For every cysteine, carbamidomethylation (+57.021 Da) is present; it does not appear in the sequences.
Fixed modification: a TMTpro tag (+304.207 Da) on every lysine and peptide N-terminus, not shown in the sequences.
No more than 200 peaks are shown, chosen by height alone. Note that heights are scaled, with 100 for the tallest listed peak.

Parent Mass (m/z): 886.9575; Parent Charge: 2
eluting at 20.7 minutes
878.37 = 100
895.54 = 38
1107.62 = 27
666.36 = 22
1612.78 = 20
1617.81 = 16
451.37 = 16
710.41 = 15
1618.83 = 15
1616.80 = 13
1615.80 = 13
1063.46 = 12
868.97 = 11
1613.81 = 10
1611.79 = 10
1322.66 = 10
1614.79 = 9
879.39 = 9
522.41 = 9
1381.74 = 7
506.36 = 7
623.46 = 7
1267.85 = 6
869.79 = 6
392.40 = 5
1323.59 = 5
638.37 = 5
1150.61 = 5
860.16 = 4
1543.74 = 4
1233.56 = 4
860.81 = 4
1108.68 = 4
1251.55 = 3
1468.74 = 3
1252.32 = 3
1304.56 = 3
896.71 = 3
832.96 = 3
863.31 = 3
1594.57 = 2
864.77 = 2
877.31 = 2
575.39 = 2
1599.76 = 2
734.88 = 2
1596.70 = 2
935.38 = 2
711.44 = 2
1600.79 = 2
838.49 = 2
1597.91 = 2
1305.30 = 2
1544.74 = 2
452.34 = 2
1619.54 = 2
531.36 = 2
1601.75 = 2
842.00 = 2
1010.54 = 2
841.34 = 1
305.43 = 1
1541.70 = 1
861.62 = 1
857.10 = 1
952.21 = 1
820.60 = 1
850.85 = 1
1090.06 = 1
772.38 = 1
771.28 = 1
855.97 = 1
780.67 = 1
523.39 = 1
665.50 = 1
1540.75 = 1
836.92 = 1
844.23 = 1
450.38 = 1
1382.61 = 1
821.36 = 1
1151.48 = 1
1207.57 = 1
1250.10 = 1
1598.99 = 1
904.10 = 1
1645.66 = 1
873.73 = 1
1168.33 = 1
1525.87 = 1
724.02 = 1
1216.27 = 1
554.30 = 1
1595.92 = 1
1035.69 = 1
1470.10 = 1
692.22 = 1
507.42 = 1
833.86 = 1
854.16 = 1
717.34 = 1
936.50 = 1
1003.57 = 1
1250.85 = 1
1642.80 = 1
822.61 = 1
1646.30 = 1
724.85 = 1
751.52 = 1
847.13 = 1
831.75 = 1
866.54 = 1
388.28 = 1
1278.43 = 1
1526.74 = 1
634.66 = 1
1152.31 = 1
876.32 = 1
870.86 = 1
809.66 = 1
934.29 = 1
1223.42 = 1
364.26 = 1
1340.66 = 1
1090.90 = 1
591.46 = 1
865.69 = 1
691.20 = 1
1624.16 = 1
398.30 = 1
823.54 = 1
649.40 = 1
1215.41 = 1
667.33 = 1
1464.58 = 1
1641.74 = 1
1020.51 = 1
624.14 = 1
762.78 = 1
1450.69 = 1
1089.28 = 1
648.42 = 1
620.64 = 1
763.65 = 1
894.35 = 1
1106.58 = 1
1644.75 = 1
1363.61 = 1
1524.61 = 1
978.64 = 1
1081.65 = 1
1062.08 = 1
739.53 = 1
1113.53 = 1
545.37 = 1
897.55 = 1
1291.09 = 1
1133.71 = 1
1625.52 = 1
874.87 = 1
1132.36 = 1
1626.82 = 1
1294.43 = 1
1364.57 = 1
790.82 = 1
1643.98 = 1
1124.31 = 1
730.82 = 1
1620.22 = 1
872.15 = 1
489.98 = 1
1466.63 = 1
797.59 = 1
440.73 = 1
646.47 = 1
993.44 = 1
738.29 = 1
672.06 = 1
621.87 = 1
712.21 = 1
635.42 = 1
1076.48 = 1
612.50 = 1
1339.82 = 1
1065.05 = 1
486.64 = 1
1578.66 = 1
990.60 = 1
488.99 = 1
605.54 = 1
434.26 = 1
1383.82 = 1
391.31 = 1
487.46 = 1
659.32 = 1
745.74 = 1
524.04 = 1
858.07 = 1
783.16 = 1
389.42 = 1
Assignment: SNCPDGQSTAK (prob. 99%)
PTMs: only the fixed ones
Formula: C60[13C]14H123N17[15N]4O26S
Intensity explained: 36%
Cleavages seen: 8 of 10
Protein: Intercellular adhesion molecule 1 (ICAM1, P05362)
Position in protein: 94-104
Organism: Homo sapiens
Precursor neutral mass: 1771.900 Da
Termini: one end was not made by the enzyme
Order not fixed by the main ion series: P4-D5, G6-Q7
Peak identities: 392.40 = b1; 451.37 = y1; 452.34 = y1 iso1; 506.36 = b2; 507.42 = b2 iso1; 522.41 = y2; 523.39 = y2 iso1; 623.46 = y3; 638.37 = a3; 666.36 = b3; 667.33 = b3 iso1; 710.41 = y4; 711.44 = y4 iso1; 895.54 = y6; 896.71 = y6 iso1; 1063.46 = b7; 1107.62 = y8; 1108.68 = y8 iso1; 1150.61 = b8; 1151.48 = b8 iso1; 1233.56 = b9-H2O; 1251.55 = b9; 1304.56 = b10-H2O; 1322.66 = b10; 1323.59 = b10 iso1; 1381.74 = y10; 1382.61 = y10 iso1

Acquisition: This one is from Homo sapiens. Conditions of this sample: material: cultured cells; health: pancreatic ductal adenocarcinoma (KRAS mutant); extract: total peptides (global proteome); multiplexed conditions: SCH772984 1 uM vs vehicle (DMSO), 1 h and 24 h; fraction: 15. The peptides come from proteins digested with trypsin. Acquisition: CID on Orbitrap Fusion Lumos. The fragment scans are low resolution (about ±0.5 m/z).